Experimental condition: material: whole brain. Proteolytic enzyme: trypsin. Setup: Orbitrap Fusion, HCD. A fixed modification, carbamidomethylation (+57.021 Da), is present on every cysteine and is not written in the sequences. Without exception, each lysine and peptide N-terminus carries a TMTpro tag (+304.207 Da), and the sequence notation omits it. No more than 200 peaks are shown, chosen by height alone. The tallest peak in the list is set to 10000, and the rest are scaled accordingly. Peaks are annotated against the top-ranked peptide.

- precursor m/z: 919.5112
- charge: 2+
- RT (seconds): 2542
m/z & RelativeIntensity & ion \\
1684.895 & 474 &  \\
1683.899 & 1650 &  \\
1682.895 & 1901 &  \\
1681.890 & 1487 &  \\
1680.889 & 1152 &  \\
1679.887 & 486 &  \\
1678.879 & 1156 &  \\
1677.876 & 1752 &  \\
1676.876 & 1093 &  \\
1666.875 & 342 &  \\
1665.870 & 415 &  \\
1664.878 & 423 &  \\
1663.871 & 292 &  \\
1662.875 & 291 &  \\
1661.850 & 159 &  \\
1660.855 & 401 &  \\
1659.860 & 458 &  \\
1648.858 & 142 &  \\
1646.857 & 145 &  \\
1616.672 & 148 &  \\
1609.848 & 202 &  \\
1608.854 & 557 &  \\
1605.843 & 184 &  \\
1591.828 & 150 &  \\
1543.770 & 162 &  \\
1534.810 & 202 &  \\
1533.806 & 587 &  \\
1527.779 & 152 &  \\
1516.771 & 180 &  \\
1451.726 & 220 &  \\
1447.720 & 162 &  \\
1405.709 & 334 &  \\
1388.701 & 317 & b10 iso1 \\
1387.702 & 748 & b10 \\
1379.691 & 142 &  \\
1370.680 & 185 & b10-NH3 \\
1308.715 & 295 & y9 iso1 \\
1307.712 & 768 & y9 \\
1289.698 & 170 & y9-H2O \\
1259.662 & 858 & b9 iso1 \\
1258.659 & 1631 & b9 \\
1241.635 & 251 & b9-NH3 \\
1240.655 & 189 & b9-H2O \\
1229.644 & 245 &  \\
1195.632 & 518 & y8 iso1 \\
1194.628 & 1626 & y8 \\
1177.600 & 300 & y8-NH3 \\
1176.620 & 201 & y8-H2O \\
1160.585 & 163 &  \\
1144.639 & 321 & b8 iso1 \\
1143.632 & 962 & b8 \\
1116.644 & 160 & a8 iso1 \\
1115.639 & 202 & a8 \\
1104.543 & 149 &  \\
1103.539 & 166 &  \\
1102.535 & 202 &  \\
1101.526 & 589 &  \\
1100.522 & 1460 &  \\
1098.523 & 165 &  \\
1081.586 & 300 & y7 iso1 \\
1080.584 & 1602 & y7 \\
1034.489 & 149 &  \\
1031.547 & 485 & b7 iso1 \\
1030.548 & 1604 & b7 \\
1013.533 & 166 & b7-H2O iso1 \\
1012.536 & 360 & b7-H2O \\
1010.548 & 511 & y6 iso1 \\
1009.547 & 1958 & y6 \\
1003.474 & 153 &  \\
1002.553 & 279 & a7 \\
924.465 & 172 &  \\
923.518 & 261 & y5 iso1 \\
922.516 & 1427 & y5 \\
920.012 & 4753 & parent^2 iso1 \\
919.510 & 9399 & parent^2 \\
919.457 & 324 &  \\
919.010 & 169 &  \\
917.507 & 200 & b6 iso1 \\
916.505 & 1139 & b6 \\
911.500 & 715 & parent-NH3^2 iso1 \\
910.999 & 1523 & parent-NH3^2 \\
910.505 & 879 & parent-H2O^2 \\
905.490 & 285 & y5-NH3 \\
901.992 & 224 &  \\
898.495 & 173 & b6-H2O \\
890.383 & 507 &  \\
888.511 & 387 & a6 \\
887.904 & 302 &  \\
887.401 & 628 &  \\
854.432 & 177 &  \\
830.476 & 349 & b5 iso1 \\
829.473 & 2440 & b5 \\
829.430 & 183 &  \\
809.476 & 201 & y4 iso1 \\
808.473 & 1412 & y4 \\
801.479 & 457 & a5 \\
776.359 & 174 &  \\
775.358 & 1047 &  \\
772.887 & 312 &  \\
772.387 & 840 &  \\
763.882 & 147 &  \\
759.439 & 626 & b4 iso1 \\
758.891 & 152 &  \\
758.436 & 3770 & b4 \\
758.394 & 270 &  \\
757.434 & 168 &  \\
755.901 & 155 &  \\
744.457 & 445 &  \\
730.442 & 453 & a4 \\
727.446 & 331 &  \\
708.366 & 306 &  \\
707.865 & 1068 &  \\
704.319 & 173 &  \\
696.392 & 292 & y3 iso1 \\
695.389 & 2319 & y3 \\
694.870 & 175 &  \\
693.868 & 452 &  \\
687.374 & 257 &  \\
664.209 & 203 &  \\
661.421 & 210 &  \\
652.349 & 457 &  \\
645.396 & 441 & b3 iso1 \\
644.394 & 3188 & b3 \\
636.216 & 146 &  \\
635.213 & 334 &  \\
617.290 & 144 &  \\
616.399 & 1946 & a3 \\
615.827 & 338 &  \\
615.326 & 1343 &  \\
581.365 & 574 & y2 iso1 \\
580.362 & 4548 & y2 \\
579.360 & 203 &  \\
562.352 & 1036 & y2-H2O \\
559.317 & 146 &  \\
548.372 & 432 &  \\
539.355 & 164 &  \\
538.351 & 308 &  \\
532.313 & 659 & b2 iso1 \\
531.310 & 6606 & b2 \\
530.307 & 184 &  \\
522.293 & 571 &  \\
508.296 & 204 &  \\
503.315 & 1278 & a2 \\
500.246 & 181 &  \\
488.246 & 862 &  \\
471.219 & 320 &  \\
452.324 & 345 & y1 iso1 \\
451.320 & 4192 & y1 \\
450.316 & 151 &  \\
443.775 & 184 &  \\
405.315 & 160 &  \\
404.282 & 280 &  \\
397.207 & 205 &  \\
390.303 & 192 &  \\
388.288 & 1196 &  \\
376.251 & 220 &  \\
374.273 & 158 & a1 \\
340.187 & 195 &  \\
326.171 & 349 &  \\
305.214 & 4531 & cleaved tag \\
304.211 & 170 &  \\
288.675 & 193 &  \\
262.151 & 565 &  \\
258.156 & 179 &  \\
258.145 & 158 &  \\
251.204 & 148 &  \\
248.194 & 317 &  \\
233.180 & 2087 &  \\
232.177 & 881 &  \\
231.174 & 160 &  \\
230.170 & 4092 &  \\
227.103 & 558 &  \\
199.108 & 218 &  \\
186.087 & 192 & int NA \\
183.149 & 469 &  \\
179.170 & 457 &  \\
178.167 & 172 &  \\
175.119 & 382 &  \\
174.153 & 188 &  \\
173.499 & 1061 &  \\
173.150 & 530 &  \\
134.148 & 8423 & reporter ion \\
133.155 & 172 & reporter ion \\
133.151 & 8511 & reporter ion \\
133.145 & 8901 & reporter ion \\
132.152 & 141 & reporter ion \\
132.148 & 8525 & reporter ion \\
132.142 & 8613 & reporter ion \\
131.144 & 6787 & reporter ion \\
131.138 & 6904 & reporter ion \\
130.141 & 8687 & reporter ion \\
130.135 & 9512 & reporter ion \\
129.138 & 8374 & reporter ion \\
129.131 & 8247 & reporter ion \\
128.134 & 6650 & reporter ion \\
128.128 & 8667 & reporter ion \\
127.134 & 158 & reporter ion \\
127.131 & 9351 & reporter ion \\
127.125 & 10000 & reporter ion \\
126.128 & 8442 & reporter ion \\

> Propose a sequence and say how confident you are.
PEINASNLDEK
Match confidence: secure

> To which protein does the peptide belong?
Isopentenyl-diphosphate Delta-isomerase 1 (Idi1, O35760), residues 2 to 12.

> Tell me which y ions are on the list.
y1, y2, y3, y4, y5, y6, y7, y8 and y9.

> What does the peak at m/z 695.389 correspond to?
At m/z 695.389 the ion is y3, which denotes the last 3 residues (DEK), charge 1+.

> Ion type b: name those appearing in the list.
b2, b3, b4, b5, b6, b7, b8, b9 and b10.